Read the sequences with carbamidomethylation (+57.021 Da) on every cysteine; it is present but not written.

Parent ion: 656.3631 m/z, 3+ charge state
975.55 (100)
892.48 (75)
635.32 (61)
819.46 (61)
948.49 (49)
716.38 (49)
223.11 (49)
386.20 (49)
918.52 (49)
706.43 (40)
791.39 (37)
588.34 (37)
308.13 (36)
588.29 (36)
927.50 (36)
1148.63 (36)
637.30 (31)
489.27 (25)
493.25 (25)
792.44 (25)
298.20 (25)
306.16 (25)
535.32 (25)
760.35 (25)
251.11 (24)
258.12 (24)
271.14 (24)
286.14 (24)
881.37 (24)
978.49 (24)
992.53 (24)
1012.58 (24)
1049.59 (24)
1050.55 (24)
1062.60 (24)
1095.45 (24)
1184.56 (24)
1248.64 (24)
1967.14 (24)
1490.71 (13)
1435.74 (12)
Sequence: LAAQVGHAAVGLYQALQEK - 90%
Calculated mass: 1966.0636 Da
Precursor error: +2.0 ppm
Explained intensity: 35%
Protein: peptidyl-tRNA hydrolase (LOC110528515, A0A060XXB3)
Residues: 89-107
Taxon: Oncorhynchus mykiss
Stretches of unproven order: A2-Q4, V5-A9, L12-Y13, A15-K19
Fragment assignments:
y3-H2O 386.20
y5 588.34
y6 716.38
y15^2 792.44
b9 819.46
b10 918.52
y18^2 927.50
b11 975.55
y8 992.53
y9 1049.59
y10 1148.63

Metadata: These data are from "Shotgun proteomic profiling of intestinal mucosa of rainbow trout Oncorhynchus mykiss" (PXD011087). The sample comes from Oncorhynchus mykiss. Conditions of this sample: material: posterior intestinal mucosa; treatment: mock exposure (sterile tryptic soya broth); time: 3 days post exposure; extract: FASP tryptic digest. Enzymatic digestion was performed using trypsin. Instrument: TripleTOF 5600.